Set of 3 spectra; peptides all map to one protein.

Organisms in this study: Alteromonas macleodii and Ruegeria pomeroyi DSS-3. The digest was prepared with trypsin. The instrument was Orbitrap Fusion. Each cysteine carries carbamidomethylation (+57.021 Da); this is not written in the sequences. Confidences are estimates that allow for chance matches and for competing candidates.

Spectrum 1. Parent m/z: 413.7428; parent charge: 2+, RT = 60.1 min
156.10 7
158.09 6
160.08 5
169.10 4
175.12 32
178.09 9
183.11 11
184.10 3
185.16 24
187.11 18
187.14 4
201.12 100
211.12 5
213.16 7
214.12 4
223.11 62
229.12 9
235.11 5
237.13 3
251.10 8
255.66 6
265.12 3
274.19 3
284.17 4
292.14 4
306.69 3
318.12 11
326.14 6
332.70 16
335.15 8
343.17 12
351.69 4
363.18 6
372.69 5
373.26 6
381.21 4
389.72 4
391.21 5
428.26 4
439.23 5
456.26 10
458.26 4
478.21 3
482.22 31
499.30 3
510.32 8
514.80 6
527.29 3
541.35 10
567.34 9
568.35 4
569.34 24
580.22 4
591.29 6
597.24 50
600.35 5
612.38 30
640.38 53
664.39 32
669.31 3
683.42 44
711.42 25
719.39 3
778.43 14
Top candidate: ARDILAAP (very high)
Marked peaks: y2-H2O 169.10 | y2 187.11 | b2-NH3 211.12 | b3-NH3 326.14 | b3 343.17 | a4 428.26 | b4-NH3 439.23 | b4 456.26 | a5 541.35 | b5 569.34 | a6 612.38 | b6 640.38 | a7 683.42 | b7 711.42

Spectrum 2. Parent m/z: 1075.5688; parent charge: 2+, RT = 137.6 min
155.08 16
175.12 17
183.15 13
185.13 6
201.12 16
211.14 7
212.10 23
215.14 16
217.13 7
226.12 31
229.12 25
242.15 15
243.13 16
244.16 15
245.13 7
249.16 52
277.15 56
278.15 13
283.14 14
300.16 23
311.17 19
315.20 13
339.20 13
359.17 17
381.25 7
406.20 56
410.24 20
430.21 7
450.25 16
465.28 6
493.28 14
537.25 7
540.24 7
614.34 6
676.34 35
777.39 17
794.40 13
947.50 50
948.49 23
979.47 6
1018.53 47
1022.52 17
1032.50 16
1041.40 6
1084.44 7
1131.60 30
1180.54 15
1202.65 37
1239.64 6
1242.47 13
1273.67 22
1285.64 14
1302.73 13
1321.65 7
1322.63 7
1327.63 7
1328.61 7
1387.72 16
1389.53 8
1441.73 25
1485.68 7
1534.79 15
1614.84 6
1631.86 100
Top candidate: LYELPFNAALAGLTPEGFAR (very high)
Marked peaks: y1 175.12 | internal-LP-CO 183.15 | internal-AL 185.13 | internal-LP 211.14 | internal-LT 215.14 | internal-PF-CO 217.13 | internal-LAG 242.15 | internal-EL 243.13 | internal-PF 245.13 | a2 249.16 | b2 277.15 | internal-PFN 359.17 | b3 406.20 | internal-PFNA 430.21 | y4 450.25 | y6 676.34 | y7 777.39 | y9 947.50 | b8 948.49 | y10 1018.53 | y11 1131.60 | y12 1202.65 | y13 1273.67 | y14 1387.72 | y15 1534.79 | y16-NH3 1614.84 | y16 1631.86

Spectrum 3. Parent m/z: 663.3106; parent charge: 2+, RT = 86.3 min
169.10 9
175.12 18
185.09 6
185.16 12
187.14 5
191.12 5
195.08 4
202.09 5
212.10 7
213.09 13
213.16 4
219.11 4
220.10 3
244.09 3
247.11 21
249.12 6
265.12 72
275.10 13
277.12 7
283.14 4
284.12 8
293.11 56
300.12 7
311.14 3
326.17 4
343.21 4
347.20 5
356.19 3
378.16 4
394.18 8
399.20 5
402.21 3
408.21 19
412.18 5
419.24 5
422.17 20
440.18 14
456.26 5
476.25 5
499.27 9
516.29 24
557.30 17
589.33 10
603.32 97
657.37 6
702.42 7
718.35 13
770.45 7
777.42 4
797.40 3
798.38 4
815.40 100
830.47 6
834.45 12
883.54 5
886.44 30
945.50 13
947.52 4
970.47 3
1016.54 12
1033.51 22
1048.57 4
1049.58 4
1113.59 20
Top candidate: EYFAPDSPPFR (very high)
Marked peaks: internal-AP 169.10 | y1 175.12 | internal-SP 185.09 | internal-FA-CO 191.12 | internal-PD 213.09 | internal-FA 219.11 | a2 265.12 | b2-H2O 275.10 | internal-YF-CO 283.14 | internal-APD 284.12 | b2 293.11 | internal-PDS 300.12 | internal-YF 311.14 | y7-H2O^2 399.20 | y3-NH3 402.21 | y7^2 408.21 | y3 419.24 | b3-H2O 422.17 | y4-NH3 499.27 | y4 516.29 | y5 603.32 | y6 718.35 | y7-H2O 797.40 | y7-NH3 798.38 | y7 815.40 | y8 886.44 | y9 1033.51
Probable co-eluting peptide: IVPADQLLETAR/2 at m/z 663.37, with b2 213.16 | y3 347.20 | y4 476.25 | y5 589.33 | y6 702.42 | y7 830.47 | y8 945.50 | y9 1016.54 | y10 1113.59

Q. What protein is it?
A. Riboflavin biosynthesis protein (ribF, Q5LNP9, Ruegeria pomeroyi).

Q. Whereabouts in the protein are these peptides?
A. EYFAPDSPPFR (58-68), LYELPFNAALAGLTPEGFAR (87-106), ARDILAAP (303-310).

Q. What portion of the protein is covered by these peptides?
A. 13% of the protein: 39 of 310 residues.